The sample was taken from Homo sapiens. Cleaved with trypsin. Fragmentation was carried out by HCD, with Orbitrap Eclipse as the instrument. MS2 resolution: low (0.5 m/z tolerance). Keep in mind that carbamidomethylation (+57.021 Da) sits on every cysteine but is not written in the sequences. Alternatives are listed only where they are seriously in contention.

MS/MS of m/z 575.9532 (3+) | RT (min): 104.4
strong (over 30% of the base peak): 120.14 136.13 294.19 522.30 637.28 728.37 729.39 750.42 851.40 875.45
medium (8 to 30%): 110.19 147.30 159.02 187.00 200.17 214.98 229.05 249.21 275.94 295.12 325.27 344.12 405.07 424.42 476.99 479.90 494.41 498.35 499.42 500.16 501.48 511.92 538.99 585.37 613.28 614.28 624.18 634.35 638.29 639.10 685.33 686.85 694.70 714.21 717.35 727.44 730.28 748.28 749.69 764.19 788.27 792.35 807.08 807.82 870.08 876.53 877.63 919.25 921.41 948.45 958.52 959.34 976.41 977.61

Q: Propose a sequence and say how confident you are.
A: NNRDLDFTIDLDFK
Confidence in the match: 99%

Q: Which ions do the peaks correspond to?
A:
  294.19 y2
  522.30 y4
  637.28 y5
  750.42 y6
  851.40 y7
  749.69 y12++
  229.05 b2
  613.28 b5
  728.37 b6
  875.45 b7
  976.41 b8
  479.90 b8-H2O++
  120.14 imm(F)
  638.29 y5 M+1
  729.39 b6 M+1
  876.53 b7 M+1

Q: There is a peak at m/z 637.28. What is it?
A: What appears at m/z 637.28 is y5, namely the last 5 residues (DLDFK), charge 1+.